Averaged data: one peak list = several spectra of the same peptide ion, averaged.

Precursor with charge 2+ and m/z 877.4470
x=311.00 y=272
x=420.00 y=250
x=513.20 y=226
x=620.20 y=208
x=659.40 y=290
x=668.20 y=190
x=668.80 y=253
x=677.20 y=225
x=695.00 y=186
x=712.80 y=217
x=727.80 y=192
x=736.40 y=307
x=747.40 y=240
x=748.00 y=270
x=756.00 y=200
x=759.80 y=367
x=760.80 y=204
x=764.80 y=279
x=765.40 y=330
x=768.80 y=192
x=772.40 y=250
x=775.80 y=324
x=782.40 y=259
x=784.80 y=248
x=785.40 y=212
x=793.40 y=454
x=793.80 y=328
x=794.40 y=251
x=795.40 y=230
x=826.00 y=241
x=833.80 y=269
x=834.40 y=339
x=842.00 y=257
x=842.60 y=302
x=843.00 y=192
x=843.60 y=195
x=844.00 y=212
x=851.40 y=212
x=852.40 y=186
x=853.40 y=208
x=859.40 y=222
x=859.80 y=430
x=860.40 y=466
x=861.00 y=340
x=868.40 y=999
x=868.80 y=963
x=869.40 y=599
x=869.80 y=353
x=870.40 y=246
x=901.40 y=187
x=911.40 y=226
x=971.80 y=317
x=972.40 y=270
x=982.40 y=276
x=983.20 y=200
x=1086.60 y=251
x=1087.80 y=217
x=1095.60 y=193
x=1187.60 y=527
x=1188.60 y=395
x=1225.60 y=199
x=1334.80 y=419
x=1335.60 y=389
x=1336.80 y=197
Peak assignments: {"659.40": "y6", "668.20": "b7", "736.40": "y13^2", "764.80": "y14^2", "772.40": "y7", "782.40": "b8", "793.40": "y15^2", "842.00": "y16^2", "853.40": "b9", "868.40": "prec-H2O^2", "901.40": "y8", "972.40": "y9", "982.40": "b10", "1086.60": "y10", "1095.60": "b11", "1187.60": "y11", "1188.60": "y11 M+1", "1334.80": "y12"}
Best match: APGGHFTNAEIEQALAK (prob. 99%)
Calculated mass: 1752.8795 Da | Matched intensity: 32% | Backbone bonds with an ion: 11 of 16 | Residues whose order the peaks leave open: E12-K17

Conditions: Sample species: Danio rerio. Acquired with CID fragmentation. MS2 resolution: low (0.5 m/z tolerance).